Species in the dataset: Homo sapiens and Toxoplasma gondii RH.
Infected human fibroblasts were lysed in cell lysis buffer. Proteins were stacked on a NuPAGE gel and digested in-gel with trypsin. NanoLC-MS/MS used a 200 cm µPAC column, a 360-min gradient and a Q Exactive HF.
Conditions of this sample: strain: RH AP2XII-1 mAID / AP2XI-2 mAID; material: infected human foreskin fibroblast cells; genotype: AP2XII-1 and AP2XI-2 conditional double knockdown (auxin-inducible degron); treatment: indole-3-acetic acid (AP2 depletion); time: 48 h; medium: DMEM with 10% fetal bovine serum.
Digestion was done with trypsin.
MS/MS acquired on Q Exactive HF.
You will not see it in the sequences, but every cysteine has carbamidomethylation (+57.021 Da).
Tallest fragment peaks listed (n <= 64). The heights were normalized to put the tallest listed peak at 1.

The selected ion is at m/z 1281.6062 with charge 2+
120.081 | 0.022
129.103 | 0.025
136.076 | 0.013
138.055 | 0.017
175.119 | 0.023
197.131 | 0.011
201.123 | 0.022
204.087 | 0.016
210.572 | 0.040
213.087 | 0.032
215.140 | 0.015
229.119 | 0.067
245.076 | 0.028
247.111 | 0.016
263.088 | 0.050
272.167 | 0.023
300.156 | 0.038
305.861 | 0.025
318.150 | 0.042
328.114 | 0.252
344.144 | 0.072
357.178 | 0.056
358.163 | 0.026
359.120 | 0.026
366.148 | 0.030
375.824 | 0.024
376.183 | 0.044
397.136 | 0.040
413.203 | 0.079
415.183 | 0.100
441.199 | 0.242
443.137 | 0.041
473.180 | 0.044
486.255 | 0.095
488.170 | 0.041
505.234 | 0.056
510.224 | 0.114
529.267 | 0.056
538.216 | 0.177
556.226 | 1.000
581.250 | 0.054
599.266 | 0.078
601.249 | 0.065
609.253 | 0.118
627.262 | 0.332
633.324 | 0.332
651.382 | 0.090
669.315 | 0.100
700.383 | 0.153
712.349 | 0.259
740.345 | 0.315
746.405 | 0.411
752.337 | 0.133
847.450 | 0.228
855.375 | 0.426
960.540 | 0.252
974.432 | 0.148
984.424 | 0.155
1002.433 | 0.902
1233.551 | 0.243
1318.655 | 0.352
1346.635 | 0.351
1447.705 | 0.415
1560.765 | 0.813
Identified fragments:
  263.088 y2+
  1002.433 y9+
  215.140 b2+
  700.383 b6+
  847.450 b7+
  960.540 b8+
  1318.655 b11+
  1447.705 b12+
  1560.765 b13+
  245.076 y2-H2O+
  358.163 y3-H2O+
  984.424 y9-H2O+
  197.131 b2-H2O+
  300.156 int(LDA)
  328.114 int(PDD)
  344.144 int(DDL)
  357.178 int(LQD)
  359.120 int(QDD)
  415.183 int(DLDA)
  441.199 int(LPDD)
  486.255 int(IKED)
  505.234 int(EDLF)
  556.226 int(PDDLD)
  627.262 int(PDDLDA)
  120.081 immonium F
Possible identities:
  TIKEDLFLQDDELPDDLDALDE: 90%
Modified residues: none
Elemental formula: C111H172N24O45
Calculated mass: 2561.1908 Da
Matched intensity: 58%
Backbone bonds with an ion: 8 of 21
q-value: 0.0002
Protein: Putative zinc finger (C-x8-C-x5-C-x3-H)-2 (BN1205_060390, B9PVY8)
Species: Toxoplasma gondii
Stretches of unproven order: T1-I2, K3-L6, Q9-D11, P14-L20, D21-E22